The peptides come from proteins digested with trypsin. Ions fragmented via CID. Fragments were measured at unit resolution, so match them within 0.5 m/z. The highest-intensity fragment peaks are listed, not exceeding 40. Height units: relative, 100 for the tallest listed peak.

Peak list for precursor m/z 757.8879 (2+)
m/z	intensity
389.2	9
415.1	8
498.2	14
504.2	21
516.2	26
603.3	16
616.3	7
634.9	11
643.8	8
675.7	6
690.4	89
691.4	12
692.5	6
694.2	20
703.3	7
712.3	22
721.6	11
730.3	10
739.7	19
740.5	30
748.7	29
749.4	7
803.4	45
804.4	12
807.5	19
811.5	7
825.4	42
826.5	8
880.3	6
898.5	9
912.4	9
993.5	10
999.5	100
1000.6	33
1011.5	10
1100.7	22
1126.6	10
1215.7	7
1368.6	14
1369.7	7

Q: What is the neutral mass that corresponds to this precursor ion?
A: 1513.761 Da; that is (m/z − 1.00728) times 2.

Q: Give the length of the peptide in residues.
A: 14 residues in total.

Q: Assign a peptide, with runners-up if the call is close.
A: LDADTPVISVDNKQ (confidence 99%)

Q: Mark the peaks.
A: 389.2: y3+ | 415.1: b4+ | 498.2: b5-H2O+ | 504.2: y4+ | 516.2: b5+ | 603.3: y5+ | 634.9: y12-H2O++ | 643.8: y12++ | 690.4: y6+ | 691.4: y6+ iso1 | 712.3: b7+ | 803.4: y7+ | 804.4: y7+ iso1 | 807.5: b8-H2O+ | 825.4: b8+ | 826.5: b8+ iso1 | 912.4: b9+ | 993.5: b10-H2O+ | 999.5: y9+ | 1000.6: y9+ iso1 | 1011.5: b10+ | 1100.7: y10+ | 1126.6: b11+ | 1215.7: y11+ | 1368.6: b13+ | 1369.7: b13+ iso1

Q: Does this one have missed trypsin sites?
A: It contains 1, located after K13.

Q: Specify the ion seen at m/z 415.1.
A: The peak at m/z 415.1 is the ion b4+, which here means the first 4 residues (LDAD), charge 1+.

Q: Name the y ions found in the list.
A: y3, y4, y5, y6, y7, y9, y10, y11 and y12.